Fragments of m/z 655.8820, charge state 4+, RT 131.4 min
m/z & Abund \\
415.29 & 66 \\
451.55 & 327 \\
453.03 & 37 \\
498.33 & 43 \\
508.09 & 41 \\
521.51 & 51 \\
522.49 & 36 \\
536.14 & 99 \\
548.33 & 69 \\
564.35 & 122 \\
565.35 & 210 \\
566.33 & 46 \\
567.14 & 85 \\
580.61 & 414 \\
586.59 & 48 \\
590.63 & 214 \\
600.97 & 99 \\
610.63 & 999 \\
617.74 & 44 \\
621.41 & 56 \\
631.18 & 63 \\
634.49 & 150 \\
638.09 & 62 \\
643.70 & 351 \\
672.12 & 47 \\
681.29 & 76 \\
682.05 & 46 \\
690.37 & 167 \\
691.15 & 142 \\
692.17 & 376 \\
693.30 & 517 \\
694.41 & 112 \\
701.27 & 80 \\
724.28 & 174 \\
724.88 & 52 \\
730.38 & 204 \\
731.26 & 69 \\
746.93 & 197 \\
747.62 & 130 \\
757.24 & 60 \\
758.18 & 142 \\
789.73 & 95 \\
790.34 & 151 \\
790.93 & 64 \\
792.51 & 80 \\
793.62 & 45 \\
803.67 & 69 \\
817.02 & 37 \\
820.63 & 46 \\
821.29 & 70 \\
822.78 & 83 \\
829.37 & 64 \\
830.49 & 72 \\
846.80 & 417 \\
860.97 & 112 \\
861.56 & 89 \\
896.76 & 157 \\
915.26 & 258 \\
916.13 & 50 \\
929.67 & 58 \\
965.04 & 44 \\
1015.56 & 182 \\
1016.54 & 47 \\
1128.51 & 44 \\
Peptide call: [+304.2071]-YVYVADILAHEIHVLEK[+304.2071]
Certainty: 99%
Other candidates: n/a
Elemental formula: C111[13C]14H196N24[15N]4O32 | Calculated mass: 2619.4922 Da | Cleavages seen: 12 of 16 | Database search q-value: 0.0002 | Taxon: Mus musculus
Explained peaks:
mz,ion
610.63,b13³⁺
693.30,y3
846.80,b12²⁺
580.61,y2
643.70,b14³⁺
451.55,y1
915.26,b13²⁺
730.38,b3
746.93,y10²⁺
1015.56,b6
724.28,b16³⁺
690.37,y9²⁺
896.76,y13²⁺
790.34,b11²⁺
694.41,y3 isotope
860.97,y12²⁺
536.14,y11³⁺
792.51,y4
803.67,y11²⁺
731.26,b3 isotope
829.37,b4
929.67,y5
621.41,b8²⁺
1016.54,b6 isotope
793.62,y4 isotope
1128.51,b7

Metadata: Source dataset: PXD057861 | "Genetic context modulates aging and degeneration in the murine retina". Organism: Mus musculus. Recorded for this sample: material: retina; mixed conditions: nine mouse strains at 4, 12 and 18 months, both sexes, plus pooled carrier channel. Digestion of the proteins employed trypsin. Spectra from Orbitrap Eclipse, fragmentation method CID. MS2 resolution: low (0.5 m/z tolerance).